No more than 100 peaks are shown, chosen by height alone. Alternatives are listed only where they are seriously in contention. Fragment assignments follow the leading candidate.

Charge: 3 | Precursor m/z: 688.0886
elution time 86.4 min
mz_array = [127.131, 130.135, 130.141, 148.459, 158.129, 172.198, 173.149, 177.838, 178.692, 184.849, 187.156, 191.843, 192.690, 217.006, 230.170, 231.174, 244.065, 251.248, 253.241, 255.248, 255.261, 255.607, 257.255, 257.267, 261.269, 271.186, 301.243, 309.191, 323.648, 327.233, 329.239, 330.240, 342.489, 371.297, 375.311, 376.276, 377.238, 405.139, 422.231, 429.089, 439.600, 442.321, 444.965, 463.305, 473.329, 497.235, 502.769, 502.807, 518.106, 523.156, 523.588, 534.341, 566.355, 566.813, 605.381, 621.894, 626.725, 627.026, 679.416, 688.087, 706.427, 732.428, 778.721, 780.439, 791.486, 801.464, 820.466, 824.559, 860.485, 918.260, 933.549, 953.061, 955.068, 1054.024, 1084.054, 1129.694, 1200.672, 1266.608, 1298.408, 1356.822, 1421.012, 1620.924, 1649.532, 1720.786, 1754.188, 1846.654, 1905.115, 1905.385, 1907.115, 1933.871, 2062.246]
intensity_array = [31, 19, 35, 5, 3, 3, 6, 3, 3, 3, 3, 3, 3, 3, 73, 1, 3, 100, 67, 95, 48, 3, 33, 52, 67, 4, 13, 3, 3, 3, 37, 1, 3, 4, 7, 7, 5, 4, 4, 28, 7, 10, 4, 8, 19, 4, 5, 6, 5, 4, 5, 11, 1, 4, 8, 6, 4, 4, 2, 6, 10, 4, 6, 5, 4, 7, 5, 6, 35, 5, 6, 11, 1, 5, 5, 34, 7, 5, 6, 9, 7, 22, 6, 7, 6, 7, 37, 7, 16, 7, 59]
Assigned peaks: 376.276 [y1 +K[+229.1629]] | 463.305 [y2 +S] | 534.341 [y3 +A] | 605.381 [y4 +A] | 706.427 [y5 +T] | 820.466 [y6 +N] | 933.549 [y7 +L] | 1620.924 [y12] | 329.239 [b1 +[+229.1629]-V] | 442.321 [b2 +I] | 1129.694 [b7] | 621.894 [b8 2+ +L] | 1356.822 [b9 +N] | 301.243 [a1] | 688.087 [precursor 3+] | 2062.246 [precursor] | 230.170 [cleaved tag] | 127.131 [reporter ion] | 130.135 [reporter ion] | 130.141 [reporter ion] | 231.174 [cleaved tag M+1] | 330.240 [b1 M+1]
Suggested sequence: [+229.1629]-VIASGK[+229.1629]DLNTAASK[+229.1629] (confident)
Chemical formula: C82[13C]12H163N20[15N]3O27; Precursor mass error: +1.8 ppm; Explained intensity: 32%; Bonds covered: 9 of 13; Observed mass: 2061.244 Da; Order not shown by the fragments: A3-D7

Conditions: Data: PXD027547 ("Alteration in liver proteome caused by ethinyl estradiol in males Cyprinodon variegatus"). Organism(s): Cyprinodon variegatus. Conditions of this sample: run type: fraction series; material: liver; sex: male; TMT mix: 5 ethinyl estradiol 100 ng/L pools and 5 solvent control (DMSO) pools; time: 7 days exposure. Proteins were digested with trypsin. MS instrument: LTQ Orbitrap Elite.